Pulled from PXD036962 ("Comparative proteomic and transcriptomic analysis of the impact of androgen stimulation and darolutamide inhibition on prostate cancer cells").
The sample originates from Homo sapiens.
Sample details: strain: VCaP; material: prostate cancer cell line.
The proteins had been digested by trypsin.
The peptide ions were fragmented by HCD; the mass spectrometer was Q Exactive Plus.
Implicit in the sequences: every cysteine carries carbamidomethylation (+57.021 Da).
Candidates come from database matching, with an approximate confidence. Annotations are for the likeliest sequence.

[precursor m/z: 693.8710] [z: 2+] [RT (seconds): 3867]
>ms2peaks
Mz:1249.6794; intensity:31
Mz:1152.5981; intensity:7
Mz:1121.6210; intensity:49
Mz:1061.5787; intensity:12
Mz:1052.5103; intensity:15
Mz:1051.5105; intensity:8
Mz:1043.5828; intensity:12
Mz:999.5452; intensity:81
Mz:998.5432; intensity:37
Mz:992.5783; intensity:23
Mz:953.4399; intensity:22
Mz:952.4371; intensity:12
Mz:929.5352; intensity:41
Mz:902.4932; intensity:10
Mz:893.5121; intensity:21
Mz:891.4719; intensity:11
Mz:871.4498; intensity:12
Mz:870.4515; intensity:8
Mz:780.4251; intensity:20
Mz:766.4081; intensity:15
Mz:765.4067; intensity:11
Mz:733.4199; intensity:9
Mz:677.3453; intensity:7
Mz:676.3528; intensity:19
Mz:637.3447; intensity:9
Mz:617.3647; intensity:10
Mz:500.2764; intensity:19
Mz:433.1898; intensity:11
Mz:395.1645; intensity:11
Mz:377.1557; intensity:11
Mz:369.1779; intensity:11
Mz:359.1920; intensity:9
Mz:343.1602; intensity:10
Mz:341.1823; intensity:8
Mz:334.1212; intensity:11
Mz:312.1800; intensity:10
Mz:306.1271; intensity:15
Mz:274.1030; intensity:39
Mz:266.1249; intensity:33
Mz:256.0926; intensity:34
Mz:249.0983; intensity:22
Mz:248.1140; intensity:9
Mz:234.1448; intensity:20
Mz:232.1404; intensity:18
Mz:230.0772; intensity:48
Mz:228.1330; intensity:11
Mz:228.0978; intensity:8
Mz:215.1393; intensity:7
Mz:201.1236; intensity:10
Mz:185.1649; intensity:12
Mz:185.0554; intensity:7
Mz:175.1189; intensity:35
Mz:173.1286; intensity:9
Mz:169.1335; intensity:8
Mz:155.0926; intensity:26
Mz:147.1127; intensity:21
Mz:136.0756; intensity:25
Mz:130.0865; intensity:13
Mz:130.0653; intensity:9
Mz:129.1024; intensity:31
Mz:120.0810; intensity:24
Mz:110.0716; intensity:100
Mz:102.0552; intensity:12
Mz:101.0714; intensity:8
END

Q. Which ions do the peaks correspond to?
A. y(1) (175.12), y(5) (617.36), y(6) (780.43), y(7) (893.51), y(8) (992.58), y(9) (1121.62), y(10) (1249.68), b(2) (266.12), b(3) (395.16), b(2)-H2O (248.11), b(2)-NH3 (249.10), b(3)-H2O (377.16), imm(Q) (101.07), imm(E) (102.06), imm(H) (110.07), imm(Y) (136.08)

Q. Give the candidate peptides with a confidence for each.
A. HQEVLYSLLER
Confidence: very strong
Other contenders: none found

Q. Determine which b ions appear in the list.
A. b2 and b3.

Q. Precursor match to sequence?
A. m/z calculated: 693.8724. Resulting error: -2.1 ppm.

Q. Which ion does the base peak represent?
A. Assignment for m/z 110.0716: imm(H), i.e. the immonium ion of histidine.